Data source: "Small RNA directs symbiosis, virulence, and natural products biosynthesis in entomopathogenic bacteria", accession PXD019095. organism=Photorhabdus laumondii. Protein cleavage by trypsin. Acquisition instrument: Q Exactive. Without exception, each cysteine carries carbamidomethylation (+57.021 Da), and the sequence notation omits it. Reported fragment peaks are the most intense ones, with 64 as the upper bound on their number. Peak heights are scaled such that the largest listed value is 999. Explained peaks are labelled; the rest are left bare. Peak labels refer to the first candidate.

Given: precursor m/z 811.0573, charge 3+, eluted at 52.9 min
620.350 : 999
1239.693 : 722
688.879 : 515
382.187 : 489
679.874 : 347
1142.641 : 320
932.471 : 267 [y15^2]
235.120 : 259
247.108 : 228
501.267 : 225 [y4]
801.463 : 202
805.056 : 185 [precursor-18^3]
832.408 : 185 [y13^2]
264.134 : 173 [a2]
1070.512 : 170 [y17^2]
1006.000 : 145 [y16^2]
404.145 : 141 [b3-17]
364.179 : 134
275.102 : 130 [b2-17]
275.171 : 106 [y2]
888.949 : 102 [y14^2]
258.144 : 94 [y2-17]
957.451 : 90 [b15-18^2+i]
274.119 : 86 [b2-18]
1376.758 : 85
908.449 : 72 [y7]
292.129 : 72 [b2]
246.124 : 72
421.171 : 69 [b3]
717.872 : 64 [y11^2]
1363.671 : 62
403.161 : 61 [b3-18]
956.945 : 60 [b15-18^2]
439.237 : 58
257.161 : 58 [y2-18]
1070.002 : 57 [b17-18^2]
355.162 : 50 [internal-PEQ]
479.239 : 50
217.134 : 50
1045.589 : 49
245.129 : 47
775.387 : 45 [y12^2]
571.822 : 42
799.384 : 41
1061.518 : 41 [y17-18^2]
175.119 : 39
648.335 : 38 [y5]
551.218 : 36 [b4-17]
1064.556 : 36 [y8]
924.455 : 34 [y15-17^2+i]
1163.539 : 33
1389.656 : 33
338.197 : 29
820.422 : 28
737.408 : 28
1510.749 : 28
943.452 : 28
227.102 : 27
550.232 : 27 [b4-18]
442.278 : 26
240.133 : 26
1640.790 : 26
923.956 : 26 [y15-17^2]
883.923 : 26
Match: QYEFSINDEQLRPYFPEQK
ID confidence: 99%
Other contenders: n/a
Calculated monoisotopic mass: 2430.1492 Da | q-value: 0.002 | Protein: oligopeptidase A (prlC, A0A6L9JNL0) | Order taken from the database: Q1-Y2, E9-L11, P13-Y14, P16-E17, Q18-K19
Probable second peptide in the scan: FPHPPLMPVYPVAR (2+, m/z 810.94): y1 at 175.119; b2 at 245.129; b3 at 382.187; y4 at 442.278; b4 at 479.239; y7 at 801.463; b7 at 820.422; y9 at 1045.589; y10 at 1142.641; y11 at 1239.693; y12 at 1376.758